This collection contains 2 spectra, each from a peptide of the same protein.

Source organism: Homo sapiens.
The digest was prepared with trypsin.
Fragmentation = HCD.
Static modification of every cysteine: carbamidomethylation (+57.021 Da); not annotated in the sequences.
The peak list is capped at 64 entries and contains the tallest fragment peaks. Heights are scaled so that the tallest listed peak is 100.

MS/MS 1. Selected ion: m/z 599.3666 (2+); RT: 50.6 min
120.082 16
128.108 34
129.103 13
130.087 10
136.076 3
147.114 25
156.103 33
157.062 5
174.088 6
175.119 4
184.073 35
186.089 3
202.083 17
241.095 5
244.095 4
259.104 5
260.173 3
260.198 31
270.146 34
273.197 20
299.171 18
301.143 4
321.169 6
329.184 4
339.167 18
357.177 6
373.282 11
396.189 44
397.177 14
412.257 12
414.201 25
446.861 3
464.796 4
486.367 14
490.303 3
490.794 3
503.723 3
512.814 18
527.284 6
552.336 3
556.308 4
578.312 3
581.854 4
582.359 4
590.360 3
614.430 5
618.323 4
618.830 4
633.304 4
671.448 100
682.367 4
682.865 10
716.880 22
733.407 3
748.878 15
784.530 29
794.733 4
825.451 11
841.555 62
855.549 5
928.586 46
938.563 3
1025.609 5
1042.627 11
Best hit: [+42.0106]-LNSGLGQLILK
Assignment confidence: confident
Matched peaks: {"147.114": "y1", "260.198": "y2", "373.282": "y3", "486.367": "y4", "614.430": "y5", "671.448": "y6", "784.530": "y7", "841.555": "y8", "928.586": "y9", "464.796": "y9++", "1042.627": "y10", "156.103": "b1", "270.146": "b2", "357.177": "b3", "414.201": "b4", "527.284": "b5", "825.451": "b8", "129.103": "y1-H2O", "130.087": "y1-NH3", "1025.609": "y10-NH3", "512.814": "y10-H2O++", "339.167": "b3-H2O", "396.189": "b4-H2O", "397.177": "b4-NH3", "128.108": "a1", "329.184": "a3", "590.360": "parent-H2O++", "174.088": "int. NS-CO", "184.073": "int. NS-H2O", "186.089": "int. GQ", "202.083": "int. NS", "241.095": "int. NSG-H2O", "259.104": "int. NSG", "299.171": "int. LGQ", "412.257": "int. LGQL"}

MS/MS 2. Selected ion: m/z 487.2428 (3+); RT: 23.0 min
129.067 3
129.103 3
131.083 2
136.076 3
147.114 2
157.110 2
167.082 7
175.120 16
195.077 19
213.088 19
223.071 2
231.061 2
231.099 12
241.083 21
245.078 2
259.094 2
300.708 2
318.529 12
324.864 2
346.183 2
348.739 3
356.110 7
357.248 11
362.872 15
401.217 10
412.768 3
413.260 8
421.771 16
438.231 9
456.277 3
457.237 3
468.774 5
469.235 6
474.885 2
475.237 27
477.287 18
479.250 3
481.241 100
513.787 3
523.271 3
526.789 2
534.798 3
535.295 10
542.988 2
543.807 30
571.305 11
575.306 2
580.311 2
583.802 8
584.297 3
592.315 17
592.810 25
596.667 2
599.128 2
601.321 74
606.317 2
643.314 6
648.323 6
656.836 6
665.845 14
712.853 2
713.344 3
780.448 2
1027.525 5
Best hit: EEDDEELLRRR
Assignment confidence: confident
Matched peaks: {"175.120": "y1", "300.708": "y4++", "357.248": "y5++", "421.771": "y6++", "543.807": "y8++", "362.872": "y8+++", "601.321": "y9++", "401.217": "y9+++", "665.845": "y10++", "259.094": "b2", "643.314": "b10++", "157.110": "y1-H2O", "348.739": "y5-NH3++", "412.768": "y6-H2O++", "413.260": "y6-NH3++", "477.287": "y7-H2O++", "534.798": "y8-H2O++", "535.295": "y8-NH3++", "592.315": "y9-H2O++", "592.810": "y9-NH3++", "656.836": "y10-H2O++", "241.083": "b2-H2O", "356.110": "b3-H2O", "231.099": "a2", "481.241": "parent-H2O+++", "231.061": "int. DD", "245.078": "int. ED"}

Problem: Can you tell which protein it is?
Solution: Actin-binding LIM protein 1 (ABLIM1, O14639).

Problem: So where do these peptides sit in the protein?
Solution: EEDDEELLRRR (590-600), LNSGLGQLILK (610-620).

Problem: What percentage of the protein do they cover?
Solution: covered=22; length=778 residues; coverage=3%